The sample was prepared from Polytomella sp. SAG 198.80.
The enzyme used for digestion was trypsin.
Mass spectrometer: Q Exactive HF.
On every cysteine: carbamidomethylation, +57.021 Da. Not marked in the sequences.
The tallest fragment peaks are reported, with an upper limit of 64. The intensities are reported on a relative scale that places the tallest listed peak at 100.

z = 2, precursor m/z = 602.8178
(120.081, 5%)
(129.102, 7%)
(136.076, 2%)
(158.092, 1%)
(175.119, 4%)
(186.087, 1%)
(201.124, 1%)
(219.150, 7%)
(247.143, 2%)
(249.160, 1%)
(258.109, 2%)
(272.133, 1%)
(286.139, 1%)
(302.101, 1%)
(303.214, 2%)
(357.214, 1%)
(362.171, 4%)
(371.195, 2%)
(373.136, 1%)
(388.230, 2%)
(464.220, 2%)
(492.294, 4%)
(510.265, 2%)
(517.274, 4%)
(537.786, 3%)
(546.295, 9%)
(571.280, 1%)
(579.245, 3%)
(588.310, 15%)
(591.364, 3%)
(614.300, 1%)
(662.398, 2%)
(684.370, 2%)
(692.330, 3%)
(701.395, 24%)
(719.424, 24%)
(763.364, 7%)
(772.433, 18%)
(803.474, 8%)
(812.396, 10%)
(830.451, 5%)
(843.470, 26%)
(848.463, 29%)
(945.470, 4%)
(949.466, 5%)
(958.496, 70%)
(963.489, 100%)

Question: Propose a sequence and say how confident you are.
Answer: FVDAALAEVNR, probability 99%

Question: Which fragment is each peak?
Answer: y1 (175.119) | y3 (388.230) | y4 (517.274) | y5 (588.310) | y6 (701.395) | y7 (772.433) | y8 (843.470) | y9 (958.496) | b2 (247.143) | b3 (362.171) | y1-NH3 (158.092) | y2-NH3 (272.133) | y5-NH3 (571.280) | y6-NH3 (684.370) | a2 (219.150) | int(DAA) (258.109) | int(VDA) (286.139) | int(DAAL) (371.195) | immonium F (120.081)

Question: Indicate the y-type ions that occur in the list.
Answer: y1, y3, y4, y5, y6, y7, y8 and y9.

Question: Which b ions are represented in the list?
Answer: b2 and b3.

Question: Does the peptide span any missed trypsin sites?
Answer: None were missed.